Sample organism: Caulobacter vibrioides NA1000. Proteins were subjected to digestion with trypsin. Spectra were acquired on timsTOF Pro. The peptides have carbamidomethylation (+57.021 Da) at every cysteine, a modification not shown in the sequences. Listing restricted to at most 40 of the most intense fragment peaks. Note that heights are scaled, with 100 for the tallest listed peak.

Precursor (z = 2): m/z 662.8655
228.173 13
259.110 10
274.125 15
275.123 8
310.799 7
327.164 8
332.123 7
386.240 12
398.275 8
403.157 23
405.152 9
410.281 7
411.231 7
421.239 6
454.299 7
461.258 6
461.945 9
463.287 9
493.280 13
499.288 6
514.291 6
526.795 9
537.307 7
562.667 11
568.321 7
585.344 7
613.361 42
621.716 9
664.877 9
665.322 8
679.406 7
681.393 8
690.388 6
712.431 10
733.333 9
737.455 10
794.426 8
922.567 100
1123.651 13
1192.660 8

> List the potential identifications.
AMAEPLVVQAAPK (0.99)

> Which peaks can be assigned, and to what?
- y4, 386.240
- y5, 514.291
- y6, 613.361
- y7, 712.431
- y9, 922.567
- b3, 274.125
- b4, 403.157
- MAE internal, 332.123

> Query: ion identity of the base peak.
m/z 922.567 is due to y9, that is, the last 9 residues (PLVVQAAPK), charge 1+.

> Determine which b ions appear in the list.
b3 and b4.

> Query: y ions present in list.
y4, y5, y6, y7 and y9.